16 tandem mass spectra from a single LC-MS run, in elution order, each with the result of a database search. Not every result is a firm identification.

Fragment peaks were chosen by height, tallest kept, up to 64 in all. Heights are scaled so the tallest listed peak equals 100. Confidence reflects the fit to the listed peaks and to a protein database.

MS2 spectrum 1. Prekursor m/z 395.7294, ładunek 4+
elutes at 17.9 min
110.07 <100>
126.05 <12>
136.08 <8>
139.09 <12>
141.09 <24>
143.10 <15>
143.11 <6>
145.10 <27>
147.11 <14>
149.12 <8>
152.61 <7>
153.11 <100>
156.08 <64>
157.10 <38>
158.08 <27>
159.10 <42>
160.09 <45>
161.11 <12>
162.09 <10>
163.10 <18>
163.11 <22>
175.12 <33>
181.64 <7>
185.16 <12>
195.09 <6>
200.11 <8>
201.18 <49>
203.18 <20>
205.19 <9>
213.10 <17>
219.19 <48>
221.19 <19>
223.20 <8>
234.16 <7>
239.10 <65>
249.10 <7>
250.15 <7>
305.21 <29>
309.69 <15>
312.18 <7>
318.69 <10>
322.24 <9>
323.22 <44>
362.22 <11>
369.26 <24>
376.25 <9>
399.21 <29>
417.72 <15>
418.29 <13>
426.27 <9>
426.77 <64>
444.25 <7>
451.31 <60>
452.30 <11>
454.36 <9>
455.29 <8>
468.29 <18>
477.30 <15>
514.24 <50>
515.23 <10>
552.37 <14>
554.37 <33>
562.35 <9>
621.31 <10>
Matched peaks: 175.12 is y1; 312.18 is y2; 399.21 is y3; 200.11 is y3++; 514.24 is y4; 369.26 is b1++; 426.77 is b2++; 477.30 is b3++; 468.29 is b3-H2O++; 110.07 is H immonium
Plausible peptides: {"[+304.2054]-K[+304.2054]DTIDSHR": "99%"}

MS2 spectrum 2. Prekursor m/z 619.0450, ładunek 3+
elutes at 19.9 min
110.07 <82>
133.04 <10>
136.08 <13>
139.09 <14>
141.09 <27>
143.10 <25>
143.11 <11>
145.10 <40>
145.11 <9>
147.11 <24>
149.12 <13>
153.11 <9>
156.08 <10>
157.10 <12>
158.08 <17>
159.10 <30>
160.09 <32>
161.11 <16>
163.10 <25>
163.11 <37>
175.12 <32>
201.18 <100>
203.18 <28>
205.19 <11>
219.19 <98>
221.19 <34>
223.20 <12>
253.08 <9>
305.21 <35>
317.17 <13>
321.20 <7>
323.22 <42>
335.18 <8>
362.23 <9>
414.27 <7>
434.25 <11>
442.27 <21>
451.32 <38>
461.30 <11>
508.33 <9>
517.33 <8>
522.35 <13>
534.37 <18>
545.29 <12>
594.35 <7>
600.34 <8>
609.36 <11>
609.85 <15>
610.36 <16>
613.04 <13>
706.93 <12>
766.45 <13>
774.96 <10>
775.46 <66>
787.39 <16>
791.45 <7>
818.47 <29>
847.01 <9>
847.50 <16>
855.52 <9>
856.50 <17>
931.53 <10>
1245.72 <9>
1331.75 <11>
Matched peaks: 451.32 is y1; 522.35 is y2; 534.37 is y4++; 706.93 is y7++; 442.27 is b1; 787.39 is b4; 610.36 is b5++; 414.27 is a1; 613.04 is precursor-NH3+++; 110.07 is H immonium
Plausible peptides: {"[+304.2054]-HTEDK[+304.2054]LAK[+304.2054] selected as M+1": "75%"}

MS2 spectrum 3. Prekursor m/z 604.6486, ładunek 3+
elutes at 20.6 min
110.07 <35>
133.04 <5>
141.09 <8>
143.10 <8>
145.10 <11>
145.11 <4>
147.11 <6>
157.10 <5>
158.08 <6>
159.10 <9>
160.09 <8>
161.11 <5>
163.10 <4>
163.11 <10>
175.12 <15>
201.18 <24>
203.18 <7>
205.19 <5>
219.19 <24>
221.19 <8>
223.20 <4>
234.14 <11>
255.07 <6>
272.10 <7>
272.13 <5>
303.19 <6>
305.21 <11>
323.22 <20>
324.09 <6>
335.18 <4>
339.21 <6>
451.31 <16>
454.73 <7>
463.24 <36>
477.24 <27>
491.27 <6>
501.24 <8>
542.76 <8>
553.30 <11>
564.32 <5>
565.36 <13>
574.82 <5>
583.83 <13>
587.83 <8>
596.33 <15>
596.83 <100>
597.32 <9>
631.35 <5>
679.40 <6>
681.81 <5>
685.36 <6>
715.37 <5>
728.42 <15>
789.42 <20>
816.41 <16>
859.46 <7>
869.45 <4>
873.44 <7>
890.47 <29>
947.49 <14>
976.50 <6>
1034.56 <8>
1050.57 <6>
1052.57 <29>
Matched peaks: 451.31 is y1; 565.36 is y2; 728.42 is y3; 859.46 is y4; 816.41 is b5; 477.24 is b6++; 542.76 is b7++; 110.07 is H immonium
Plausible peptides: {"[+304.2054]-QAN[-17.0265]SQHMYNK[+304.2054]": "25%", "[+304.2054]-QANSQ[-17.0265]HMYNK[+304.2054]": "20%", "[+304.2054]-Q[-17.0265]ANSQHMYNK[+304.2054]": "20%"}
Too few site-determining ions to place the modification firmly.

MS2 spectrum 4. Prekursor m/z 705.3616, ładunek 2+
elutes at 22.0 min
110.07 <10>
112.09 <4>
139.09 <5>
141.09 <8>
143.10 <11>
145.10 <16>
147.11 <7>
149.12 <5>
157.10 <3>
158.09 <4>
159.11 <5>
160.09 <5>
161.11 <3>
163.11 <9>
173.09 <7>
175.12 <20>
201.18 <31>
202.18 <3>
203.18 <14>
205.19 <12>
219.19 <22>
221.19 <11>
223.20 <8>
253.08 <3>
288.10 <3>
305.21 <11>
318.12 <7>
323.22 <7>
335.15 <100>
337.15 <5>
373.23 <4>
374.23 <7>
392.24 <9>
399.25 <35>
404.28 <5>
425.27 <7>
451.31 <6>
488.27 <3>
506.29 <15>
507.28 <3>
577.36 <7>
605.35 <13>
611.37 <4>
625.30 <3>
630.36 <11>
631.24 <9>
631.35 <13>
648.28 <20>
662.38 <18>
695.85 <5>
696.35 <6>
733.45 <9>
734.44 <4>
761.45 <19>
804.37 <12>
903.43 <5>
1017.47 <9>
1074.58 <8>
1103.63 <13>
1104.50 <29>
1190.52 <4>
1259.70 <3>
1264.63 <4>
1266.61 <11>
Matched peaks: 175.12 is y1; 335.15 is y2; 648.28 is y5; 804.37 is y7; 903.43 is y8; 1017.47 is y9; 392.24 is b1; 506.29 is b2; 605.35 is b3; 662.38 is b4; 761.45 is b5; 1074.58 is b8; 158.09 is y1-NH3; 318.12 is y2-NH3; 631.24 is y5-NH3; 488.27 is b2-H2O; 577.36 is a3; 733.45 is a5; 695.85 is precursor-H2O++; 696.35 is precursor-NH3++; 157.10 is internal VG; 112.09 is R-NH3 immonium
Plausible peptides: {"[+304.2054]-SNVGVPTDC[+57.0215]R selected as M+1": "99%"}

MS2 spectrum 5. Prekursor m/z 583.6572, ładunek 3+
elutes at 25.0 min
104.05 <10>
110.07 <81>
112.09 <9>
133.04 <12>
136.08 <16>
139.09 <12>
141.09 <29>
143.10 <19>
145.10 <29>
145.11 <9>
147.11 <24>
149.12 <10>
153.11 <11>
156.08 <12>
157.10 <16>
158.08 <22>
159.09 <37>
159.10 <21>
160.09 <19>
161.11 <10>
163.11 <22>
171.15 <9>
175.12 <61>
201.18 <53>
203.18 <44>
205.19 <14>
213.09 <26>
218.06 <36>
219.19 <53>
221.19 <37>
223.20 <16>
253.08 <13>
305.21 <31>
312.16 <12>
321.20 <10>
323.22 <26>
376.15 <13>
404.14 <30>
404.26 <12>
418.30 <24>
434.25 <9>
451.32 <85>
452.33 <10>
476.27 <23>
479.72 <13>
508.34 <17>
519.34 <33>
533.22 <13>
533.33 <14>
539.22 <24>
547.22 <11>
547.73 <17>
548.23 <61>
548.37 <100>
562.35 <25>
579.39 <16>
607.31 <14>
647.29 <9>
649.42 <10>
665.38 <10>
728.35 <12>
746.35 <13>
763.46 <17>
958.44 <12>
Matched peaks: 451.32 is y1; 579.39 is y2; 647.29 is b6; 746.35 is b7; 958.44 is b9; 479.72 is b9++; 562.35 is y2-NH3; 728.35 is b7-H2O; 110.07 is H immonium
Plausible peptides: {"VHGEHSVPDVIQK[+304.2054]": "65%"}

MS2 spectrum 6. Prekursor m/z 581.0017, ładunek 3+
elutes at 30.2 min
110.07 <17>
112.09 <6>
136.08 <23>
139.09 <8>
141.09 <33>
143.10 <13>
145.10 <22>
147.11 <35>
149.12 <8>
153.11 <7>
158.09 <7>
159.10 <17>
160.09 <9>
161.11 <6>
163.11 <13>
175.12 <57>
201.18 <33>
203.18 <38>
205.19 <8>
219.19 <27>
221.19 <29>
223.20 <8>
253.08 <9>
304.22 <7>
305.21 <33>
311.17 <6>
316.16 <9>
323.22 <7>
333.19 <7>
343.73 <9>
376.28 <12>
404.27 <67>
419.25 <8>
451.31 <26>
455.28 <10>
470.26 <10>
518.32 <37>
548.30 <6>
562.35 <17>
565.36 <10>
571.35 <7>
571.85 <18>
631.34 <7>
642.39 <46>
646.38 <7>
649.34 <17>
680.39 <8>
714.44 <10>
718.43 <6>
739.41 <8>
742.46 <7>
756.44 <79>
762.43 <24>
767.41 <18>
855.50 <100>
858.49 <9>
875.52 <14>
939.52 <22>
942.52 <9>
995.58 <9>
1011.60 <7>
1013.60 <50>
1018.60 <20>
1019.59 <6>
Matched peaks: 451.31 is y1; 565.36 is y2; 680.39 is y3; 767.41 is y4; 548.30 is b2; 649.34 is b3; 762.43 is b4; 875.52 is b5; 631.34 is b3-H2O; 858.49 is b5-NH3
Plausible peptides: {"[+304.2054]-QDTLIVSN[+0.9840]NK[+304.2054]": "85%"}

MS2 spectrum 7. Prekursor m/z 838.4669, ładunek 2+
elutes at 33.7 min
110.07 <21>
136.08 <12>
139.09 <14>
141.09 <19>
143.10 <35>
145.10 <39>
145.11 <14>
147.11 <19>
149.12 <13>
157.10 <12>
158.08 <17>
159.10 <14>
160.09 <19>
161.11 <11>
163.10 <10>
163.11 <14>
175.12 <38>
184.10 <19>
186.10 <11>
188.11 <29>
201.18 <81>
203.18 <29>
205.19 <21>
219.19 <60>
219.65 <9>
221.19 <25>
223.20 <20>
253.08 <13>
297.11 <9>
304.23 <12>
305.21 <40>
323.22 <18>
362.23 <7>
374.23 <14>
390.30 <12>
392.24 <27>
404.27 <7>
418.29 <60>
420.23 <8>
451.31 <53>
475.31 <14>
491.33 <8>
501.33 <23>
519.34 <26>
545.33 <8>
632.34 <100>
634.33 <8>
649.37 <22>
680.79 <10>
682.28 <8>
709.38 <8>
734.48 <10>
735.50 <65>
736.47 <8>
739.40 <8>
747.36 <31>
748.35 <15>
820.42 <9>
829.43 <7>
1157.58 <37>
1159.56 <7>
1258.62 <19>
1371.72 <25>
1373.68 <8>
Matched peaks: 175.12 is y1; 632.34 is y5; 747.36 is y6; 1157.58 is y10; 1258.62 is y11; 418.29 is b1; 519.34 is b2; 501.33 is b2-H2O; 390.30 is a1
Plausible peptides: {"[+304.2054]-LTPEAIN[+0.9840]TVQER": "45%"}

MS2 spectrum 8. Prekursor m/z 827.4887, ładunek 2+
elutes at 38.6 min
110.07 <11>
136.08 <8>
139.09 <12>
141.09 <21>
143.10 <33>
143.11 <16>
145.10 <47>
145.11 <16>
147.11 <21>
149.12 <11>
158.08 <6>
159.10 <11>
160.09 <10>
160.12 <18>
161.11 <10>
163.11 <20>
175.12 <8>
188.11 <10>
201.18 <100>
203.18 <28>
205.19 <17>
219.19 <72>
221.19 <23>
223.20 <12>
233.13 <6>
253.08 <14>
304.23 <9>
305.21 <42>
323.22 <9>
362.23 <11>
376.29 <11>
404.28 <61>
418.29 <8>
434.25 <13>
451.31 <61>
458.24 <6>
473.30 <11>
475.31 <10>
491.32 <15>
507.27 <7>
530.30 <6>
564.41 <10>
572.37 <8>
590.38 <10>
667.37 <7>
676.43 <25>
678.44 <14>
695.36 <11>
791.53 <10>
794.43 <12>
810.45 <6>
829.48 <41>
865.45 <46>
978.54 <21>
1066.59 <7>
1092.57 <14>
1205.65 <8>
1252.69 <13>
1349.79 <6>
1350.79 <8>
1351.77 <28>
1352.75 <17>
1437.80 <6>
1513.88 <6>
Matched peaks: 451.31 is y1; 676.43 is y4; 434.25 is b1; 695.36 is b4; 794.43 is b5; 978.54 is b7; 667.37 is a4; 305.21 is whole tag
Plausible peptides: {"[+304.2054]-EGGFVALPGAK[+304.2054]": "60%"}

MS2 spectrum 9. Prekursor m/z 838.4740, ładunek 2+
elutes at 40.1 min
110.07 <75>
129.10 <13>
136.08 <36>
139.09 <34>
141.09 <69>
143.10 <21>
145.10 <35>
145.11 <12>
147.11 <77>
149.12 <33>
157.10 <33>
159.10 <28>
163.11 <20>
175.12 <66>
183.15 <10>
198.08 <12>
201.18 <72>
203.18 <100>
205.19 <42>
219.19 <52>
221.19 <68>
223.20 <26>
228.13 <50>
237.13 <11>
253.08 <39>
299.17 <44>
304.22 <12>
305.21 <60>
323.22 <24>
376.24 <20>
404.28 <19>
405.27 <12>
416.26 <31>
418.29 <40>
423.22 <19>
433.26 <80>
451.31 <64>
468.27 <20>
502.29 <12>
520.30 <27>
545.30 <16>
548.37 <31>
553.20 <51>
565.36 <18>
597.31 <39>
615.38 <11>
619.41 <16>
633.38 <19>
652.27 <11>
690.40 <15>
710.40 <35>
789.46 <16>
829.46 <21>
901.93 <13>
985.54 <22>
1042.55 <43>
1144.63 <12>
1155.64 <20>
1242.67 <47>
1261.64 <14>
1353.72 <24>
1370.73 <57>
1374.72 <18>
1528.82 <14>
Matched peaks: 175.12 is y1; 416.26 is y4; 545.30 is y5; 985.54 is y9; 1042.55 is y10; 1155.64 is y11; 1242.67 is y12; 433.26 is b1; 520.30 is b2; 633.38 is b3; 690.40 is b4; 502.29 is b2-H2O; 615.38 is b3-H2O; 1370.73 is b11-NH3; 405.27 is a1; 829.46 is precursor-NH3++
Plausible peptides: {"[+304.2054]-QSLGPTLEEAGLR selected as M+1": "99%"}

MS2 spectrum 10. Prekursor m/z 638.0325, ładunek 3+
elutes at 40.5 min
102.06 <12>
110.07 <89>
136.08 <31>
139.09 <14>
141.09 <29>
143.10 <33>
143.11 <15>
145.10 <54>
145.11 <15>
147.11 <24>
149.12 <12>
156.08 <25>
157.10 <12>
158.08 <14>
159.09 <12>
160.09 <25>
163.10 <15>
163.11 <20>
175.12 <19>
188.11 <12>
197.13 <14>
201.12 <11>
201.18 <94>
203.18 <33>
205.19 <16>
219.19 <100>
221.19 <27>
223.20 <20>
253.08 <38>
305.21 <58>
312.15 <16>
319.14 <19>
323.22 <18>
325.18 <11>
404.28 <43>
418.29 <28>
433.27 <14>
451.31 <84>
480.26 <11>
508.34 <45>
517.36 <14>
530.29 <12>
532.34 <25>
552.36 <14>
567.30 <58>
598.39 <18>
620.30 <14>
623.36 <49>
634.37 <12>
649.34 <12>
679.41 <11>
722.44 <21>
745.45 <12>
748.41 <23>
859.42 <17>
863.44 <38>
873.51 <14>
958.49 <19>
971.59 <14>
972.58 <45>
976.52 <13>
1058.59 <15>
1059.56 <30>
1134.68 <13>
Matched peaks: 451.31 is y1; 508.34 is y2; 623.36 is y3; 722.44 is y4; 433.27 is b1; 649.34 is b3; 748.41 is b4; 863.44 is b5; 976.52 is b6; 530.29 is b2-H2O; 1059.56 is b7-H2O; 305.21 is whole tag
Plausible peptides: {"[+304.2054]-QDTVDLTLVN[+0.9840]GK[+304.2054]": "90%"}

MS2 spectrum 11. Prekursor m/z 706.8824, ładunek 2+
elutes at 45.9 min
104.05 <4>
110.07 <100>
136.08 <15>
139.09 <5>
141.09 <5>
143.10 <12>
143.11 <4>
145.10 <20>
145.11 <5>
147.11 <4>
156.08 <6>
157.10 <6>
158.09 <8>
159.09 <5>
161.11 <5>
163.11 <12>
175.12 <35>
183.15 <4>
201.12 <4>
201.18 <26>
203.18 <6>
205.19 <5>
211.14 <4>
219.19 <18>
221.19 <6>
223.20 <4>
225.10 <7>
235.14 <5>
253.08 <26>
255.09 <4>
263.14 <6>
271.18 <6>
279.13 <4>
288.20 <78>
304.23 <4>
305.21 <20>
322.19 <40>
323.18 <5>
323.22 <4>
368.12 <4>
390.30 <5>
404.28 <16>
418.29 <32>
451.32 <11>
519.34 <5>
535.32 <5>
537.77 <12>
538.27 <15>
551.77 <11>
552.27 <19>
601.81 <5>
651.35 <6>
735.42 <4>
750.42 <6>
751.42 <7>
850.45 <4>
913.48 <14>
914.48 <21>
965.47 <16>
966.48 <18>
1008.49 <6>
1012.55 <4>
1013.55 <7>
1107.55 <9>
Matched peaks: 175.12 is y1; 322.19 is y2; 1008.49 is y8; 404.28 is b1; 535.32 is b2; 158.09 is y1-NH3; 104.05 is M immonium
Plausible peptides: {"[+304.2054]-VMTPIEDFR selected as M+1": "45%"}

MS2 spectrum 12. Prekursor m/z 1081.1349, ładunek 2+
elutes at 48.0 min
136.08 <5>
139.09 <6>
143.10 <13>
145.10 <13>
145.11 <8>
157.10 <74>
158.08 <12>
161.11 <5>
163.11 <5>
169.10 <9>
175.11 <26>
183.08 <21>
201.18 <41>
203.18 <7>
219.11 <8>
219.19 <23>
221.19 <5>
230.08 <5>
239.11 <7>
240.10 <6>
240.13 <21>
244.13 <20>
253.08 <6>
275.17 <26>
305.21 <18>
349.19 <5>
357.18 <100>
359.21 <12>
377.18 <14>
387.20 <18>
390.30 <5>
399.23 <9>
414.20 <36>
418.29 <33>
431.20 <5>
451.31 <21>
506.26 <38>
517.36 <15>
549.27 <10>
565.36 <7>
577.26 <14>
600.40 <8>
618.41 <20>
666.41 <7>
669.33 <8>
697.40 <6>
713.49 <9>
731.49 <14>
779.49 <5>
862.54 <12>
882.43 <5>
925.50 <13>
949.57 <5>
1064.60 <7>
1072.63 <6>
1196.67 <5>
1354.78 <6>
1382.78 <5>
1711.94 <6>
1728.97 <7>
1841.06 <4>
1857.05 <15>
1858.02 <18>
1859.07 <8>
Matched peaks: 451.31 is y1; 565.36 is y2; 666.41 is y3; 779.49 is y4; 399.23 is b3; 697.40 is b6; 925.50 is b8; 1196.67 is b11; 1382.78 is b13; 1354.78 is a13; 1072.63 is precursor-NH3++
Plausible peptides: {"RIEQAVVEGTISVLTNK[+304.2054]": "90%"}

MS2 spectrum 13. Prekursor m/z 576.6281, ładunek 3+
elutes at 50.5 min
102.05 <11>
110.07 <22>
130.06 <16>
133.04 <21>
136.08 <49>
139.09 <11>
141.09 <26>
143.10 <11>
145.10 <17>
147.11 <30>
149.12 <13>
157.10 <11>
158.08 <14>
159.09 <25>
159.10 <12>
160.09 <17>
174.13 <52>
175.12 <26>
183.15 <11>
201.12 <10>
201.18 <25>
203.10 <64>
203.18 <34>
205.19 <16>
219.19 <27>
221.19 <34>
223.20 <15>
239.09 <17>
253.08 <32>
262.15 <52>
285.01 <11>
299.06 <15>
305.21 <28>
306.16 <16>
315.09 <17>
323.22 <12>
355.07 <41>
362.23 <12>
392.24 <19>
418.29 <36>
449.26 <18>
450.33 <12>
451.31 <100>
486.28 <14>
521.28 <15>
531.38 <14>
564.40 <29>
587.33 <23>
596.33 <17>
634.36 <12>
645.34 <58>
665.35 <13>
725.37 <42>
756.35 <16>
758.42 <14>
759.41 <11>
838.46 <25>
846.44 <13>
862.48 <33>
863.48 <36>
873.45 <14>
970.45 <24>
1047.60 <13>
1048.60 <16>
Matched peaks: 175.12 is y1; 306.16 is y2; 645.34 is y5; 758.42 is y6; 873.45 is y7; 362.23 is b1; 449.26 is b2; 596.33 is b3; 756.35 is b4; 970.45 is b6; 102.05 is E immonium; 133.04 is C(cam) immonium
Plausible peptides: {"[+304.2054]-GSFC[+57.0215]VDIPLEMR": "90%"}

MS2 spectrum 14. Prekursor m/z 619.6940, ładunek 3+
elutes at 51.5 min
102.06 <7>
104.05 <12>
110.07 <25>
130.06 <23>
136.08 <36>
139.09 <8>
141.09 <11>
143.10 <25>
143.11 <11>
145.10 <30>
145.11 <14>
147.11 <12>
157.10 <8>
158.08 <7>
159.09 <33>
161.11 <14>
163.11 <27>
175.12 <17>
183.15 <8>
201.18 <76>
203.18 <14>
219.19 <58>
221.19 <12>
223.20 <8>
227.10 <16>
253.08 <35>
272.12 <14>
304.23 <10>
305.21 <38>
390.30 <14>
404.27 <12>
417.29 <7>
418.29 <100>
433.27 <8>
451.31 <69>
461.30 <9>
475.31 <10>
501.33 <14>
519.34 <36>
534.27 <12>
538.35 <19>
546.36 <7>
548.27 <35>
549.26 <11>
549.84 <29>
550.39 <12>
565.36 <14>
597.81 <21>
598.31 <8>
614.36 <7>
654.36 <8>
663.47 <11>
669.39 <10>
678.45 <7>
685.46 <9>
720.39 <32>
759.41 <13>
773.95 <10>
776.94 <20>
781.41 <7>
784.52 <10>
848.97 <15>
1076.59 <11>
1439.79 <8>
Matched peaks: none made
Plausible peptides: unknown

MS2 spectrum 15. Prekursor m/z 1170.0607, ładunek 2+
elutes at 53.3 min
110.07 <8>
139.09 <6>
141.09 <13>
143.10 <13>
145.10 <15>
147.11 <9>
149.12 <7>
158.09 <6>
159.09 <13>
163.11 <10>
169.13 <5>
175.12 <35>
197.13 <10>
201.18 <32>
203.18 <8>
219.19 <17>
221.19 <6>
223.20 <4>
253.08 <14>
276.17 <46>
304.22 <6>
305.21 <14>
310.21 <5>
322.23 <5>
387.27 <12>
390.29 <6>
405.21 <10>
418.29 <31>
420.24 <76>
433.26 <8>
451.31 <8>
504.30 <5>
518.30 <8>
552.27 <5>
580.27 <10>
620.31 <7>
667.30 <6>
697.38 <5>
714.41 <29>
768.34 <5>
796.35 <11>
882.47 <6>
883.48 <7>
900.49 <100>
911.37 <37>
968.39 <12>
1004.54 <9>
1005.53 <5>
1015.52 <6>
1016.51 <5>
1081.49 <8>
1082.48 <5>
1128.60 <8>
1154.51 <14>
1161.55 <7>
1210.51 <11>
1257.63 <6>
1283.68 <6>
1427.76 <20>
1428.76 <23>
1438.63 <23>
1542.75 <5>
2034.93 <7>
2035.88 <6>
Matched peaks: 175.12 is y1; 276.17 is y2; 405.21 is y3; 518.30 is y4; 714.41 is y6; 900.49 is y7; 1015.52 is y8; 1128.60 is y9; 1257.63 is y10; 1427.76 is y12; 1542.75 is y13; 420.24 is b1; 580.27 is b2; 667.30 is b3; 796.35 is b4; 911.37 is b5; 968.39 is b6; 1081.49 is b7; 1210.51 is b8; 1438.63 is b10; 158.09 is y1-NH3; 697.38 is y6-NH3; 882.47 is y7-H2O; 883.48 is y7-NH3; 620.31 is y10-H2O++; 552.27 is a2; 169.13 is internal PV-CO; 197.13 is internal PV; 310.21 is internal PVI; 159.09 is W immonium; 1428.76 is y12 iso1
Plausible peptides: {"[+304.2054]-DC[+57.0215]SEN[+0.9840]GLELDWPVIETR selected as M+1": "90%"}

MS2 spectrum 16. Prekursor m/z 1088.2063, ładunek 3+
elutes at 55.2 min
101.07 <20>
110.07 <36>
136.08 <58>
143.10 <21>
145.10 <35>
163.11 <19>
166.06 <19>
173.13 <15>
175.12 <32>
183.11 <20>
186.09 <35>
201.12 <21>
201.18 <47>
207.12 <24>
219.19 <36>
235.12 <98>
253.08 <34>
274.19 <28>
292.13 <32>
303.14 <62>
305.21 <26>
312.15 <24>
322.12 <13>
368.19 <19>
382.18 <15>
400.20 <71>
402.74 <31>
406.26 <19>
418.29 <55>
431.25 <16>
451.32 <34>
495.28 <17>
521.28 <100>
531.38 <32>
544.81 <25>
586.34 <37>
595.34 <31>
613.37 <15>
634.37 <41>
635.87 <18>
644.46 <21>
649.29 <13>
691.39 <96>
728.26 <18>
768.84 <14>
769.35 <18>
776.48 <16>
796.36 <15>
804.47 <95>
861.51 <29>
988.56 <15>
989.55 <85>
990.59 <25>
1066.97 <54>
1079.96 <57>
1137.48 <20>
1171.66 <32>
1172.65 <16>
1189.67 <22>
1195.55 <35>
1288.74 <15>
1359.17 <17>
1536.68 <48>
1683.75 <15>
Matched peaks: 303.14 is y2; 400.20 is y3; 1195.55 is y9; 1536.68 is y12; 768.84 is y12++; 1683.75 is y13; 406.26 is b1; 521.28 is b2; 634.37 is b3; 691.39 is b4; 804.47 is b5; 989.55 is b7; 1189.67 is b9; 1288.74 is b10; 382.18 is y3-H2O; 1171.66 is b9-H2O; 1172.65 is b9-NH3; 776.48 is a5; 173.13 is internal VT-CO; 183.11 is internal VT-H2O; 186.09 is internal GQ; 201.12 is internal VT; 207.12 is internal PH-CO; 235.12 is internal PH; 292.13 is internal YQ; 101.07 is Q immonium; 110.07 is H immonium; 136.08 is Y immonium; 769.35 is y12++ iso1
Plausible peptides: {"[+304.2054]-TDLGIGQVTVYQFPEDFRTDEFPHF": "99%"}

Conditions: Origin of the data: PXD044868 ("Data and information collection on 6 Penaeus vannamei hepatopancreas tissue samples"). The sample analysed here came from Penaeus vannamei. Recorded for this sample: material: hepatopancreas; treatment: white spot syndrome virus infection; time: 12 h post infection. For digestion, trypsin was used. Acquisition instrument: Q Exactive HF.